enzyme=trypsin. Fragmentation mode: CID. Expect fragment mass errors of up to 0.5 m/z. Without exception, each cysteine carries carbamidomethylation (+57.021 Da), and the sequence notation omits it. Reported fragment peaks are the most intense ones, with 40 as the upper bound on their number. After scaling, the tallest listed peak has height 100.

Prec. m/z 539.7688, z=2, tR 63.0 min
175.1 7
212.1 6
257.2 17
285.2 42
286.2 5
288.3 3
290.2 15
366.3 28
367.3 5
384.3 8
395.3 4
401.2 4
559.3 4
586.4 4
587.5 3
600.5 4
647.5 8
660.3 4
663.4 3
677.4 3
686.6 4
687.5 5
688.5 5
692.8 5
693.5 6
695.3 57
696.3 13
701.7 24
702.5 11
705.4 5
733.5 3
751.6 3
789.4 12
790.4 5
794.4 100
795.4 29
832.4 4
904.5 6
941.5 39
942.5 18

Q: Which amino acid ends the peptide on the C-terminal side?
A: R, that is, arginine.

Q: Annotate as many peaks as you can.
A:
175.1 y1
290.2 y2
695.3 y5
794.4 y6
941.5 y7
285.2 b2
384.3 b3
660.3 b5
789.4 b6
904.5 b7
401.2 y3-18
677.4 y5-18
366.3 b3-18
257.2 a2
367.3 b3-18 isotope
696.3 y5 isotope
790.4 b6 isotope
795.4 y6 isotope
942.5 y7 isotope

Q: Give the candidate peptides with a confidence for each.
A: HFVYLEDR (99%)